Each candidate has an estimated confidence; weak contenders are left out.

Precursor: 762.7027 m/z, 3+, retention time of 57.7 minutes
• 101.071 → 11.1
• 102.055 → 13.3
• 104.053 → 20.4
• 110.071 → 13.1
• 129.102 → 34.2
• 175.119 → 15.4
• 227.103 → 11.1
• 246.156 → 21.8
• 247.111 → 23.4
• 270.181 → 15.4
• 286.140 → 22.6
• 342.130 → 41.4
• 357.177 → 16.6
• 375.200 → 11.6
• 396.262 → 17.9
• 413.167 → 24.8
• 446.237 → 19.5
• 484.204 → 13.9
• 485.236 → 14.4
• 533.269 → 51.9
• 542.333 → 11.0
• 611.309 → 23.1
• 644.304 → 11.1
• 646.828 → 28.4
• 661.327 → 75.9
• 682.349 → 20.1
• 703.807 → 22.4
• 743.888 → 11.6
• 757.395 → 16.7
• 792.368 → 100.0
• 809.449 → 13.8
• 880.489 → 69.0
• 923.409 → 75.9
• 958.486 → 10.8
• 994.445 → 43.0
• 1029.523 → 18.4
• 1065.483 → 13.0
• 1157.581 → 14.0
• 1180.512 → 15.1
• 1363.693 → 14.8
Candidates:
* GDLAQKPVAPEDAAMMQSAEAR (prob. 0.99)
Modifications: none
Theoretical neutral mass: 2285.0780 Da
Precursor mass error: +3.6 ppm
Explained intensity: 83%
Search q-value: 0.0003
Neutral mass: 2285.086 Da
Specificity: one end was not made by the enzyme
Matched peaks: 175.119 is y(1), 246.156 is y(2), 375.200 is y(3), 446.237 is y(4), 533.269 is y(5), 661.327 is y(6), 792.368 is y(7), 923.409 is y(8), 994.445 is y(9), 1065.483 is y(10), 1180.512 is y(11), 703.807 is y(13)^2, 286.140 is b(3), 357.177 is b(4), 485.236 is b(5), 809.449 is b(8), 880.489 is b(9), 611.309 is b(12)^2, 646.828 is b(13)^2, 1363.693 is b(14), 682.349 is b(14)^2, 644.304 is y(6)-NH3, 227.103 is internal PE, 342.130 is internal PED, 396.262 is internal KPVA, 413.167 is internal APED, 484.204 is internal PEDAA, 101.071 is Q immonium, 102.055 is E immonium, 104.053 is M immonium

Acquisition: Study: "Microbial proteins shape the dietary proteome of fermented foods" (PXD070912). Recorded for this sample: material: tempeh; extract: SDS lysate, S-Trap tryptic peptides. Protease: trypsin. Peptides were fragmented with HCD and the spectra were recorded on Orbitrap Exploris 480.